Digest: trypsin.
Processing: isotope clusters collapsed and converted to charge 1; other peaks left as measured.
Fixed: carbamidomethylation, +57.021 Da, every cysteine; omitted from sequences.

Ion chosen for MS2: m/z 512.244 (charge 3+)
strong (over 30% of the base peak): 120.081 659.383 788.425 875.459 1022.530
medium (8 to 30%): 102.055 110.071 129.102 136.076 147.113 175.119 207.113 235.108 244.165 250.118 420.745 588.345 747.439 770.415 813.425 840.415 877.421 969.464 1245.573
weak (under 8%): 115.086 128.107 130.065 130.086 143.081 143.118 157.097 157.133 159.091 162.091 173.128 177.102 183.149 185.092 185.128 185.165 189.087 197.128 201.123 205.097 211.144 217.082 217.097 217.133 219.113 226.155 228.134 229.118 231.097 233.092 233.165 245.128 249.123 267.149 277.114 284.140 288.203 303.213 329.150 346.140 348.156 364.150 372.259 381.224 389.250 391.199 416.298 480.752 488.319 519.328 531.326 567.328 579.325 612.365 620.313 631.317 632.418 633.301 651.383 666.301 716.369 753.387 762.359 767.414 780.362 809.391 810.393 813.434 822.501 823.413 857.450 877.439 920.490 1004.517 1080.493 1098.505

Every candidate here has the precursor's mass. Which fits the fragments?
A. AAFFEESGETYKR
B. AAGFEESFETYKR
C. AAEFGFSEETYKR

AAFFEESGETYKR, choice A.

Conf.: 99%
Fragment ions: y1 175.119; y2 303.213; y4 567.328; y6 753.387; y7 840.415; y8 969.464; y9 1098.505; y10 1245.573; b2 143.081; y9-H2O 1080.493; a2 115.086; E immonium 102.055; F immonium 120.081; Y immonium 136.076